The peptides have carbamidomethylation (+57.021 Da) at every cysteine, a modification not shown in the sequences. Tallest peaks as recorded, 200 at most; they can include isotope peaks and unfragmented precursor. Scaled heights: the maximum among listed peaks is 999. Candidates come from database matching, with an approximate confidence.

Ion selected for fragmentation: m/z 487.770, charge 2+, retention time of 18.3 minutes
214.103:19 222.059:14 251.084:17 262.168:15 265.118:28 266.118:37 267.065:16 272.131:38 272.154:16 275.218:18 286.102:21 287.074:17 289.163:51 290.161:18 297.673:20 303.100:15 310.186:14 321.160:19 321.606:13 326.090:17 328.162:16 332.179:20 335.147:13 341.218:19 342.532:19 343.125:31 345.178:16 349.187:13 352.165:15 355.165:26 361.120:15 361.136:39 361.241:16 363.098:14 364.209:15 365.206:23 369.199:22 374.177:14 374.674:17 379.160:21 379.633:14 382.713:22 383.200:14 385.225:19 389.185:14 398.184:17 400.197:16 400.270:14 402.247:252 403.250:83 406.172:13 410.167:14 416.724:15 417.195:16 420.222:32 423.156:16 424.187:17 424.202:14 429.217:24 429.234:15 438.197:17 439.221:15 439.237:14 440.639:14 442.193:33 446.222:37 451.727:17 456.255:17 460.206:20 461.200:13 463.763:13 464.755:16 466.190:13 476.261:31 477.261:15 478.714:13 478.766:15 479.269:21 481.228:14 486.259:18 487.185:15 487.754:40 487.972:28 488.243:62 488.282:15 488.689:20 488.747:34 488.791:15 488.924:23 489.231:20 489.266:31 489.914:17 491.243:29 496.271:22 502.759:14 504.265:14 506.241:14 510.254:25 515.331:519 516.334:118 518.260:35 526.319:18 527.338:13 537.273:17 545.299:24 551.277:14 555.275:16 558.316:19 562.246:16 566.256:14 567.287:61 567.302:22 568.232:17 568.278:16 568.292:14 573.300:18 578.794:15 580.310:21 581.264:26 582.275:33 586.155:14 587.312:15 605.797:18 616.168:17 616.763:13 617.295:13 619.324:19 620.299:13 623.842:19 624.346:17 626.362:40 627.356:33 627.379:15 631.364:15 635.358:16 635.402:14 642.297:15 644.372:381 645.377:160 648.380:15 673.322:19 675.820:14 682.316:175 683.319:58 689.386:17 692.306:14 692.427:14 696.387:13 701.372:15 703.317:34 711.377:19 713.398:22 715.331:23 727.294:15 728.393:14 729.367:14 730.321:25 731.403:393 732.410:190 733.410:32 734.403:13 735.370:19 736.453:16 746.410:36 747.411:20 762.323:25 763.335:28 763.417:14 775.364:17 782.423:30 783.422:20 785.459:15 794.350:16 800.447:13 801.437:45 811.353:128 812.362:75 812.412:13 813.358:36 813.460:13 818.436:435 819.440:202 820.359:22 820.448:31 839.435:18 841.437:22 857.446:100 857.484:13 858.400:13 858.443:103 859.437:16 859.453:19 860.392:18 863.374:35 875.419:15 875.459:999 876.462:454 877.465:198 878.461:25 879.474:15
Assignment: VGSSEIINR
Estimated probability: 99%
Modifications: none
Molecular formula: C40H71N13O15
Calculated monoisotopic mass: 973.5193 Da
Bonds covered: 7 of 8
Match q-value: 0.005
Stretches of unproven order: N8-R9
Matched peaks: 875.459 y8, 515.331 y4, 876.462 y8 M+1, 818.436 y7, 731.403 y6, 644.372 y5, 402.247 y3, 819.440 y7 M+1, 877.465 y8 M+2, 732.410 y6 M+1, 645.377 y5 M+1, 516.334 y4 M+1, 858.443 y8-H2O M+1, 857.446 y8-H2O, 403.250 y3 M+1, 289.163 y2, 626.362 y5-H2O, 361.136 int GSSE, 272.131 y2-NH3, 442.193 b5-H2O, 733.410 y6 M+2, 820.448 y7 M+2, 878.461 y8 M+3, 713.398 y6-H2O, 460.206 b5, 859.453 y8-H2O M+2, 341.218 int IIN, 417.195 int SSEI, 555.275 b6-H2O, 429.234 y8-H2O++, 478.766 parent-H2O++

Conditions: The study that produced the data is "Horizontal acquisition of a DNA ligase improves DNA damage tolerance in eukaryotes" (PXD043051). In terms of species, the sample is from Adineta vaga. Sample details: material: whole animal soluble protein extract. Protease: trypsin. Mass spectrometer used: timsTOF Pro.